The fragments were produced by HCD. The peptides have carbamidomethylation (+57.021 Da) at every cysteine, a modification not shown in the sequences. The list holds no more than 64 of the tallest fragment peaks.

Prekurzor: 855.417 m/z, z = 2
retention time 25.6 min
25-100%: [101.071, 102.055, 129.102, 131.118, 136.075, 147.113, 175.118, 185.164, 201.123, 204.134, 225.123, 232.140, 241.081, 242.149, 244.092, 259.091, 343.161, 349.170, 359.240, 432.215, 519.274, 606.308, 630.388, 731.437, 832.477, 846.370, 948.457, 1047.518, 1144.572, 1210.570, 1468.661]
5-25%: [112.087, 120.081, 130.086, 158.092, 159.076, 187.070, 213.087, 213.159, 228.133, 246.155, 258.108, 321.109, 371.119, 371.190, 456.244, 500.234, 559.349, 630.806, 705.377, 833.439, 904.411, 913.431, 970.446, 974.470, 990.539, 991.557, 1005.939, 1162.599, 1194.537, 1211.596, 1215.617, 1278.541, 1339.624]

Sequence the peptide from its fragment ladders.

The neutral mass calculated from the precursor m/z 855.417 and charge 2+ is 1708.819 Da.

y ladder, starting at 19.018 for water plus a proton, read from the C-terminus:
y1 147.113: +128.095 = K
y3 349.170: +202.057 = a gap (could be D + S, in either order)
y5 519.274: +170.104 = a gap (could be A + V, or G + L/I, in either order)
y6 606.308: +87.034 = S
y7 705.377: +99.069 = V
y8 833.439: +128.062 = Q
y9 948.457: +115.018 = D
y10 1047.518: +99.061 = V
y11 1210.570: +163.052 = Y
y12 1339.624: +129.054 = E
y13 1468.661: +129.037 = E
How far from the last y ion to MH+? 241.17 = a gap (could be K + L/I, in either order)

Here is the b series, read from the N-terminus and starting from a proton (1.007):
b2 242.149: +241.142 = a gap (could be L/I + Q, in either order)
b3 371.190: +129.041 = E
b4 500.234: +129.044 = E

What the steps support is <241.142>EEYVDQVS<170.104><202.057>K; they leave the rest open.

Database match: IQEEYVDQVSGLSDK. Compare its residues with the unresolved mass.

241.142 Da is IQ, whose residues add up to 241.143.
170.104 Da is GL, whose residues add up to 170.106.
202.057 Da is SD, whose residues add up to 202.059.
The peptide's calculated mass is 1708.816 Da.

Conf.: high
Identified fragments: 147.113 -> y1, 349.170 -> y3, 519.274 -> y5, 606.308 -> y6, 705.377 -> y7, 833.439 -> y8, 948.457 -> y9, 1047.518 -> y10, 1210.570 -> y11, 1339.624 -> y12, 1468.661 -> y13, 242.149 -> b2, 371.190 -> b3, 500.234 -> b4, 129.102 -> y1-18, 130.086 -> y1-17, 225.123 -> b2-17, 343.161 -> int. VDQ, 101.071 -> Q immonium, 102.055 -> E immonium, 136.075 -> Y immonium